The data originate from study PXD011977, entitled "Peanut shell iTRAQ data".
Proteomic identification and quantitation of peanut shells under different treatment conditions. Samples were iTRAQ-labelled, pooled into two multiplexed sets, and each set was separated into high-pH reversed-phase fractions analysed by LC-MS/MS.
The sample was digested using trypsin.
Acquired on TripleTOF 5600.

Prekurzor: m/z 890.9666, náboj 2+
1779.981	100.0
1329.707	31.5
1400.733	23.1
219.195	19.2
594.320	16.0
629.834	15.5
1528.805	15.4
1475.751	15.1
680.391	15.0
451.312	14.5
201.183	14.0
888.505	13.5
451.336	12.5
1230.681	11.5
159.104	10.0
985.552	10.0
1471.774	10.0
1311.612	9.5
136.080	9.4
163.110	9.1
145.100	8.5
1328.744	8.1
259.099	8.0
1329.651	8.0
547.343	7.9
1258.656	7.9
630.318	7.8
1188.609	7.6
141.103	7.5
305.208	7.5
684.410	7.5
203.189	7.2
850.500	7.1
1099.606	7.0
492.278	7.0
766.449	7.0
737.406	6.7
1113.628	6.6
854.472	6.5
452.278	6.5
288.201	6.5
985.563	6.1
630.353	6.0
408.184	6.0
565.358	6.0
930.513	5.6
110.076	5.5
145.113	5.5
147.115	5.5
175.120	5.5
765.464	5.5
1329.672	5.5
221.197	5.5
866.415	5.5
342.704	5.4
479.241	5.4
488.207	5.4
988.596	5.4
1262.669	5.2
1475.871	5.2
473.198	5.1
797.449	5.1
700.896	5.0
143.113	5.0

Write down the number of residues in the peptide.
15 residues long.

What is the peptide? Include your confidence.
- (itraq8)-LEHLGEFGAAAAGAY | confident

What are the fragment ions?
547.343 is b2 | 684.410 is b3 | 594.320 is b8^2+ | 1258.656 is b9 | 629.834 is b9^2+ | 1329.707 is b10 | 1400.733 is b11 | 1471.774 is b12 | 1528.805 is b13 | 1230.681 is a9

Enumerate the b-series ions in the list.
b2, b3, b8, b9, b10, b11, b12 and b13.

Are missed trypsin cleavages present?
Missed cleavages: none.